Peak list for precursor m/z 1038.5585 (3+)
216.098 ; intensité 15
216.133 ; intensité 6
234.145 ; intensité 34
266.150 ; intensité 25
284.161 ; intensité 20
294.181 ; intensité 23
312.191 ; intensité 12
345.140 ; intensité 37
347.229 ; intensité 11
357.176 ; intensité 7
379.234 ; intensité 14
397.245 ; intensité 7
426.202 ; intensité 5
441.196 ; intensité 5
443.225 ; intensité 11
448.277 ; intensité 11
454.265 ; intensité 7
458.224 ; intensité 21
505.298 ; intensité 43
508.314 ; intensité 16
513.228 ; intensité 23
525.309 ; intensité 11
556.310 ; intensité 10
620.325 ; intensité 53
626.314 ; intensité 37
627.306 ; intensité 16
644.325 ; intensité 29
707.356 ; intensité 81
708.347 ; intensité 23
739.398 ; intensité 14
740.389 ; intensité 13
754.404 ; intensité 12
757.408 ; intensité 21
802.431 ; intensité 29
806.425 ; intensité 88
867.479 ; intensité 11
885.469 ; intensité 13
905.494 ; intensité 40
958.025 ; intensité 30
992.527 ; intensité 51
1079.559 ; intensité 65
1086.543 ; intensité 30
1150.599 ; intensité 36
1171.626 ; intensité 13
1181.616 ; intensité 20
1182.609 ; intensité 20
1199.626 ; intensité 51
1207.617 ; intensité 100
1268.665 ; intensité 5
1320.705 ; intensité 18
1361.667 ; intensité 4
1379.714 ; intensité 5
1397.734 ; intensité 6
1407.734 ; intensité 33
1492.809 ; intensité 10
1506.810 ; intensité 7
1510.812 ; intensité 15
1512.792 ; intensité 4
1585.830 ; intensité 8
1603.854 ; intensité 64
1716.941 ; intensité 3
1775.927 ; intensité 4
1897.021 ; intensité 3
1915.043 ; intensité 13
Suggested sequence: TNEISVIQSGGIPTLPVSLGASSVVSN[Deamidated]GTISK
Confidence: 0.99
Molecular formula: C134H229N35O49 | Precursor error: +1.1 ppm | Bonds covered: 25 of 31 | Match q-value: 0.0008 | Taxon: Mus musculus | Stretches of unproven order: T1-N2, S5-V6, S9-G11, P13-T14, S31-K32
Peak labels: 216.098 -> b2; 216.133 -> y2-H2O; 234.145 -> y2; 266.150 -> int. PVS-H2O; 284.161 -> int. PVS; 294.181 -> int. IPT-H2O; 312.191 -> int. IPT; 345.140 -> b3; 347.229 -> y3; 357.176 -> int. NEI; 397.245 -> int. LPVS; 441.196 -> b4-NH3; 448.277 -> y4; 454.265 -> int. PVSLG; 458.224 -> b4; 505.298 -> y5; 508.314 -> int. PTLPV; 620.325 -> y6; 626.314 -> b6-H2O; 644.325 -> b6; 707.356 -> y7; 739.398 -> b7-H2O; 740.389 -> b7-NH3; 757.408 -> b7; 802.431 -> y17++; 806.425 -> y8; 885.469 -> b8; 905.494 -> y9; 958.025 -> y20++; 992.527 -> y10; 1079.559 -> y11; 1086.543 -> b11; 1150.599 -> y12; 1171.626 -> a12; 1181.616 -> b12-H2O; 1182.609 -> b12-NH3; 1199.626 -> b12; 1207.617 -> y13; 1320.705 -> y14; 1379.714 -> b14-H2O; 1397.734 -> b14; 1407.734 -> y15; 1492.809 -> b15-H2O; 1506.810 -> y16; 1510.812 -> b15; 1585.830 -> y17-H2O; 1603.854 -> y17; 1716.941 -> y18; 1897.021 -> y20-H2O; 1915.043 -> y20

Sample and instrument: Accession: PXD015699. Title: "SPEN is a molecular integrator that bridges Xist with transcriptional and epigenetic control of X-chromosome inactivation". The sample originates from Mus musculus. Experimental condition: material: nuclear extract; extract: GFP-trap immunoprecipitate. Protease: trypsin. Instrument: Q Exactive HF-X; fragmentation: HCD.